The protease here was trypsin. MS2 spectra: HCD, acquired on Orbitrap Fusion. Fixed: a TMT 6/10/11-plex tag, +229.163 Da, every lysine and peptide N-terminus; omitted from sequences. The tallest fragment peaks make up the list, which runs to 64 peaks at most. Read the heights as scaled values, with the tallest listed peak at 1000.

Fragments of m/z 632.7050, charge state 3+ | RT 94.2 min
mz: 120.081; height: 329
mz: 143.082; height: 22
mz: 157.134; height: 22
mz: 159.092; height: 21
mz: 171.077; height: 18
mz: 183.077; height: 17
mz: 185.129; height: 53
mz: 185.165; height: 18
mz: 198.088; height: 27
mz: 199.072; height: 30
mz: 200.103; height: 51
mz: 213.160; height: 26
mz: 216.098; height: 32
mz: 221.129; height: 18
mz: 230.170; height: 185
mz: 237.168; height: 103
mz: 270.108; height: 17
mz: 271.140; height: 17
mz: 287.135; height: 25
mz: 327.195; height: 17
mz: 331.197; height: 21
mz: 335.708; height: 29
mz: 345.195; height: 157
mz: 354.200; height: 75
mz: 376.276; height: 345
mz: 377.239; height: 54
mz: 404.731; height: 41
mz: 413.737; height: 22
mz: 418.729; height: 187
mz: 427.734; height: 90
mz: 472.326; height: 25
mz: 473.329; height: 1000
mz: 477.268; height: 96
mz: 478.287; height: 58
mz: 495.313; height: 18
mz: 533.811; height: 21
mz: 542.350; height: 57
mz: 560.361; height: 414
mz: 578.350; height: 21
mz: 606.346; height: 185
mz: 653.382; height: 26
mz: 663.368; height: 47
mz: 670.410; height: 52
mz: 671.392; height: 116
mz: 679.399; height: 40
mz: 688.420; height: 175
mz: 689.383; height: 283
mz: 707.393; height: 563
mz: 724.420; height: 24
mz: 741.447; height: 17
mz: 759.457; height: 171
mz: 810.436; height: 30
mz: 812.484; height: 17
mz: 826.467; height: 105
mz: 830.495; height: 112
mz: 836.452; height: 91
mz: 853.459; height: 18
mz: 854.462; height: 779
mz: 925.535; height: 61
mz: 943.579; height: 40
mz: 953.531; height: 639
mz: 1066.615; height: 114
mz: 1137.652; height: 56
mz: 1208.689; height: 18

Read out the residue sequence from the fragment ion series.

The precursor appears at m/z 632.7050 with charge 3+; its neutral mass is 1895.093 Da.

y ions in order from the C-terminus, measured from water plus a proton (19.018):
y1 376.276: +357.258 = K(+229.16)
y2 473.329: +97.053 = P
y3 560.361: +87.032 = S
y4 688.420: +128.059 = Q
y5 759.457: +71.037 = A
y6 830.495: +71.038 = A
y7 943.579: +113.084 = L/I
Step from the final y ion to the whole peptide (MH+): 952.52 = residues left unassigned

From the N-terminus, the b series, with one proton (1.007) as its origin:
b1 377.239: +376.232 = F with the terminal +229.16
b2 478.287: +101.048 = T
b3 606.346: +128.059 = Q
b4 707.393: +101.047 = T
b5 854.462: +147.069 = F
b6 953.531: +99.069 = V
b7 1066.615: +113.084 = L/I
b8 1137.652: +71.037 = A
b9 1208.689: +71.037 = A

So the match is FTQTFVLAAQSPK, and its mass works out to 1895.092 Da. Telling L from I takes more than these masses.

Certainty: confident
Peak annotations: 120.081: immonium F; 143.082: int. AA; 157.134: int. LA-28; 185.129: int. LA; 185.165: int. VL-28; 198.088: int. QS-18; 200.103: int. AQ; 213.160: int. VL; 216.098: int. QS; 230.170: tag ion; 237.168: y2^2; 271.140: int. AAQ; 287.135: int. AQS; 335.708: y4-18^2; 376.276: y1; 377.239: b1; 473.329: y2; 478.287: b2; 542.350: y3-18; 560.361: y3; 578.350: a3; 606.346: b3; 670.410: y4-18; 671.392: y4-17; 679.399: a4; 688.420: y4; 689.383: b4-18; 707.393: b4; 741.447: y5-18; 759.457: y5; 812.484: y6-18; 826.467: a5; 830.495: y6; 836.452: b5-18; 854.462: b5; 925.535: a6; 943.579: y7; 953.531: b6; 1066.615: b7; 1137.652: b8; 1208.689: b9